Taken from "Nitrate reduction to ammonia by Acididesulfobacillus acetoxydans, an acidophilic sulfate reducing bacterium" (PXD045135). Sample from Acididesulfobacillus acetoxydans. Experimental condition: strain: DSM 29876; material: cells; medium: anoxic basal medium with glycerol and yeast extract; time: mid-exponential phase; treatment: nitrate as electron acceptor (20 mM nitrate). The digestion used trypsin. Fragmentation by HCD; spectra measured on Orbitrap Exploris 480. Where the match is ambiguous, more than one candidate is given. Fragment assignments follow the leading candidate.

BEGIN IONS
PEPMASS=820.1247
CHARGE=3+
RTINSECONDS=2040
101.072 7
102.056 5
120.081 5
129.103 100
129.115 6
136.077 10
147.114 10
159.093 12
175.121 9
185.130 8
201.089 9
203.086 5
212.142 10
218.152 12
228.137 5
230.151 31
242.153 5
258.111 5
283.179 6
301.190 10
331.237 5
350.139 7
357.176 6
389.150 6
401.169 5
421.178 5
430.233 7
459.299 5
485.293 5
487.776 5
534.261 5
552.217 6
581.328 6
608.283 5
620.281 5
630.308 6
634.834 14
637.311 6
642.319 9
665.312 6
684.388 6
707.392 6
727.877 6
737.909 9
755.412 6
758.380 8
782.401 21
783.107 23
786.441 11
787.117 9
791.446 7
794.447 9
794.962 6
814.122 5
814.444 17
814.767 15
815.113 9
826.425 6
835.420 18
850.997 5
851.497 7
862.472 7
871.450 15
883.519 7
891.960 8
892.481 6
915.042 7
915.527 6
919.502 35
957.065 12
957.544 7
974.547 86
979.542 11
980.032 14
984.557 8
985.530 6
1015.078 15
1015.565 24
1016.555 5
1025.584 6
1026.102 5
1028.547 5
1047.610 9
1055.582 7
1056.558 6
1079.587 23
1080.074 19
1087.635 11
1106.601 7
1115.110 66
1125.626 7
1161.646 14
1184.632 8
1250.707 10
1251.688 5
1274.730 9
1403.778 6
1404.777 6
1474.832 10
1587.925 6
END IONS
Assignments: {"147.114": "y1+ +K", "218.152": "y2+ +A", "331.237": "y3+ +L", "459.299": "y4+ +Q", "791.446": "y7+ +NFA", "862.472": "y8+ +A", "919.502": "y9+ +G", "1047.610": "y10+ +K", "1161.646": "y11+ +N", "581.328": "y11++", "1274.730": "y12+ +L", "1403.778": "y13+ +E", "1474.832": "y14+ +A", "737.909": "y14++", "794.447": "y15++ +I", "850.997": "y16++ +I", "979.542": "y18++ +EQ", "1015.078": "y19++ +A", "1079.587": "y20++ +E", "1115.110": "y21++ +A", "786.441": "y22+++ +K", "230.151": "b2+ +TK", "301.190": "b3+ +A", "430.233": "b4+ +E", "630.308": "b6+ +AE", "758.380": "b7+ +Q", "871.450": "b8+ +I", "984.557": "b9+ +I", "1055.582": "b10+ +A", "1184.632": "b11+ +E", "129.103": "y1-H2O+", "1106.601": "y21-NH3++", "212.142": "b2-H2O+", "283.179": "b3-H2O+", "814.122": "precursor-H2O+++", "814.444": "precursor-NH3+++", "401.169": "internal-AEAE", "101.072": "immonium Q", "102.056": "immonium E", "120.081": "immonium F", "851.497": "y16++ isotope", "1404.777": "y13+ isotope"}
Leading candidate: TKAEAEQIIAELNKGANFAQLAK, near certain, 99%
Modifications: none
Elemental formula: C108H180N30O35
Calculated mass: 2457.3227 Da
Precursor error: +12.0 ppm
Matched intensity: 50%
Bond coverage: 20 of 22